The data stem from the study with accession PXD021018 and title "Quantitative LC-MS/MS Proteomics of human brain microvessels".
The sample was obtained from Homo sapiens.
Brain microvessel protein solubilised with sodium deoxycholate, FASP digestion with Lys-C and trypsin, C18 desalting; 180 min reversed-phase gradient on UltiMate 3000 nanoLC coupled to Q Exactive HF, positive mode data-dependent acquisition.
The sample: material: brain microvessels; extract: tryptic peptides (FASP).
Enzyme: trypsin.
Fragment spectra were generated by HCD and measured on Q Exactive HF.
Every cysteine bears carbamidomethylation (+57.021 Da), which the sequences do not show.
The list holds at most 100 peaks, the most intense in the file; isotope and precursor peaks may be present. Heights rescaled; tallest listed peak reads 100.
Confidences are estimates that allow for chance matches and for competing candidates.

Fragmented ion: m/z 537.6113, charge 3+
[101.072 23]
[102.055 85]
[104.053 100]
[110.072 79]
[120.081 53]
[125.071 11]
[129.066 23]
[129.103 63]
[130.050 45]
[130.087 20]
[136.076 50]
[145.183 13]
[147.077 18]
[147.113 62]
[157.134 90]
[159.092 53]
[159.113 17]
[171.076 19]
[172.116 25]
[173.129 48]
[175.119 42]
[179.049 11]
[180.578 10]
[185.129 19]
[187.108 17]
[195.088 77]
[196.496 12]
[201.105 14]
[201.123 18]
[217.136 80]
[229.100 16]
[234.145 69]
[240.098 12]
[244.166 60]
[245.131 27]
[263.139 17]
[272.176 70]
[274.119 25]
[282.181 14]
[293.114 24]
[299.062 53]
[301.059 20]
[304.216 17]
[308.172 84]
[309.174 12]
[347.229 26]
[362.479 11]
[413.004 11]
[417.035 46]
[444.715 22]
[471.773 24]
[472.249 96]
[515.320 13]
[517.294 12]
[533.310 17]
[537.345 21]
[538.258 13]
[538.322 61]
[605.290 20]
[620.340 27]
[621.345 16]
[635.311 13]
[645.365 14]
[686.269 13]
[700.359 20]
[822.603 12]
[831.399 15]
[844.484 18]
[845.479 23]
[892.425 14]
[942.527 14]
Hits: {"GHIPTEEQVSWLSK": "99%"}
Formula: C72H111N19O23; Calculated monoisotopic mass: 1609.8100 Da; Precursor error: +1.3 ppm; Species: Homo sapiens; Precursor neutral mass: 1609.812 Da; Order not fixed by the main ion series: G1-H2, P4-E6, E7-Q8
Annotation: imm Q at 101.07, imm E at 102.06, imm H at 110.07, y1-18 at 129.10, y1-17 at 130.09, y1 at 147.11, imm W at 159.09, b2 at 195.09, y2 at 234.15, b3 at 308.17, b3 iso1 at 309.17, y3 at 347.23, y4 at 533.31, y5 at 620.34, y5 iso1 at 621.35, b6 at 635.31, y12-17^2+ at 700.36, b8 at 892.43